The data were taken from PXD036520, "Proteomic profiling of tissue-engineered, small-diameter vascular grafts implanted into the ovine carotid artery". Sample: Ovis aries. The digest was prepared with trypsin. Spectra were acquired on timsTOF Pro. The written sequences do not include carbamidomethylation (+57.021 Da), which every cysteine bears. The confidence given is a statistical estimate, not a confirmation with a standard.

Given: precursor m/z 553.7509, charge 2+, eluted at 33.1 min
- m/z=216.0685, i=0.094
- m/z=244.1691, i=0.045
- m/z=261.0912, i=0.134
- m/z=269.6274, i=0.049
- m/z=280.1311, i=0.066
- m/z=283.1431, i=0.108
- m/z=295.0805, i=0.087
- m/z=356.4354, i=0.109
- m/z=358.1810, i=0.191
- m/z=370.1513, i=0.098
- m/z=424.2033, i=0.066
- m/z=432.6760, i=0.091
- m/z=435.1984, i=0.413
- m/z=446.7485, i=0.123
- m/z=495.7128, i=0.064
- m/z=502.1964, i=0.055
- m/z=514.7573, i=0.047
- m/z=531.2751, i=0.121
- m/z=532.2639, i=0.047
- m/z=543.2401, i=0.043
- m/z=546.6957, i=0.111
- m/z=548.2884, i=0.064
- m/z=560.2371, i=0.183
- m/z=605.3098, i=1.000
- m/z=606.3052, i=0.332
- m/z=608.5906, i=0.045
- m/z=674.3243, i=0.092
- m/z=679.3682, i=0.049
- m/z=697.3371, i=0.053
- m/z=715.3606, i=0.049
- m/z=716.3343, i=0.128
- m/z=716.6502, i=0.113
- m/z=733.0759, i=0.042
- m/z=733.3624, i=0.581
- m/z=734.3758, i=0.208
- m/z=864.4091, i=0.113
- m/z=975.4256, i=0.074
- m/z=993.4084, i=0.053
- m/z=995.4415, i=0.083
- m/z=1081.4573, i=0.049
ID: (+42.01)-AEMQGLMER
P(correct): 99%
Not ruled out: none found
PTMs: acetylation on the N-terminus; Molecular formula: C44H75N13O16S2; Monoisotopic mass: 1105.4896 Da; Explained intensity: 51%; Measured neutral mass: 1105.487 Da
Marked peaks: 605.31 = y5, 733.36 = y6, 435.20 = y3, 358.18 = y6-H2O++, 261.09 = int(EM), 716.33 = y6-NH3, 864.41 = y7, 975.43 = y8-H2O, 548.29 = y4, 502.20 = b4, 715.36 = y6-H2O